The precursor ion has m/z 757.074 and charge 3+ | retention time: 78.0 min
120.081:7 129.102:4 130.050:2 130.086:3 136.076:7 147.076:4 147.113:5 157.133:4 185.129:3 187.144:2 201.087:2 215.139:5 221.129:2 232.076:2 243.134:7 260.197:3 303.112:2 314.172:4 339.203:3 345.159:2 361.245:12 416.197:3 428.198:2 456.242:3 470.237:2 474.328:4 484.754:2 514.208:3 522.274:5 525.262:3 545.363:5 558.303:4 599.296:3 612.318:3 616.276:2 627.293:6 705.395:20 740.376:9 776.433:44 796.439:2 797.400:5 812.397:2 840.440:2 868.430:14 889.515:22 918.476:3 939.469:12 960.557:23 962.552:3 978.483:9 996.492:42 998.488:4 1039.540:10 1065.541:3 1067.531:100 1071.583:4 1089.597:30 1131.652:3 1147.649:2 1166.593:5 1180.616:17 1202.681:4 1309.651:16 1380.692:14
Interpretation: SMTGHLLGAAGAIEAIAC(cam)ALTIK (very high)
Modified residues: carbamidomethylation on C18
Explained intensity: 87%
Bonds covered: 18 of 22
Order not shown by the fragments: S1-H5
Peak labels:
y1-H2O	129.10
y1-NH3	130.09
y1	147.11
internal AI-CO	157.13
internal AI	185.13
internal LT-CO	187.14
internal EA	201.09
internal LT	215.14
internal AC(cam)	232.08
internal IE	243.13
y2	260.20
internal AC(cam)A	303.11
internal AIE	314.17
internal IAC(cam)	345.16
y3	361.25
internal AIAC(cam)	416.20
b10 2+	470.24
y4	474.33
b5	514.21
b12-H2O 2+	525.26
y5	545.36
a6	599.30
b6	627.29
y6	705.40
b7	740.38
y7	776.43
b8	797.40
a9	840.44
b9	868.43
y8	889.52
b10	939.47
y9	960.56
b11-H2O	978.48
b11	996.49
a12	1039.54
b12	1067.53
y10-H2O	1071.58
y10	1089.60
b13	1180.62
y11	1202.68
b14	1309.65
b15	1380.69

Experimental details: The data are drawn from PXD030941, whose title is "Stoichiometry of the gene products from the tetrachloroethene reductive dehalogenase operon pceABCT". Enzyme used for proteolysis: trypsin. Acquisition instrument: Orbitrap Exploris 480.